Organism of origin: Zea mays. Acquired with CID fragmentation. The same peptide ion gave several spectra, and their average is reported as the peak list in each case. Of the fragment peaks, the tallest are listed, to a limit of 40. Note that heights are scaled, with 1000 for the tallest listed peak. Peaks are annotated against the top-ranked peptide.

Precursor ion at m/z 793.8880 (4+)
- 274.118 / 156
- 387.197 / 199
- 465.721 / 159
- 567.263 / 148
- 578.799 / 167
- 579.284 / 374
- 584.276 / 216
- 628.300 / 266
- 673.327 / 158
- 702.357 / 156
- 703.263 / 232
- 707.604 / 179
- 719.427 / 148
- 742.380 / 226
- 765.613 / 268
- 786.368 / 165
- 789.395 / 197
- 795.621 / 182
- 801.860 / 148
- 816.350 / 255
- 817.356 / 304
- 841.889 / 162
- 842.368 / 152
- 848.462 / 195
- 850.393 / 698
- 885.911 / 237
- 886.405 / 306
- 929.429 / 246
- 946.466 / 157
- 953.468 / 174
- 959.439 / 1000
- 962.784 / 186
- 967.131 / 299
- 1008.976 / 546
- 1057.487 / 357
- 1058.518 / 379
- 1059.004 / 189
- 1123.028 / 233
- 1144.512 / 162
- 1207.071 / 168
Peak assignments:
584.276 y5
801.860 y15²⁺
850.393 y16²⁺ +P
567.263 y16³⁺
885.911 y17²⁺ +A
959.439 y18²⁺ +F
1008.976 y19²⁺ +V
1058.518 y20²⁺ +V
967.131 y27³⁺
765.613 y28⁴⁺ +C[Carbamidomethyl]
274.118 b2 +IC[Carbamidomethyl]
387.197 b3 +I
816.350 b7
929.429 b8 +L
1057.487 b9 +Q
841.889 y16-NH3²⁺
1144.512 b21-H2O²⁺
886.405 y17²⁺ iso1
1059.004 y20²⁺ iso1
Top hit: IC[Carbamidomethyl]IGDQELQVVFAPGHTDGHMGLLHVNTN [90%]
Formula: C137H214N40O43S2
Monoisotopic mass: 3171.5230 Da
Matched intensity: 59%
Backbone bonds with an ion: 12 of 28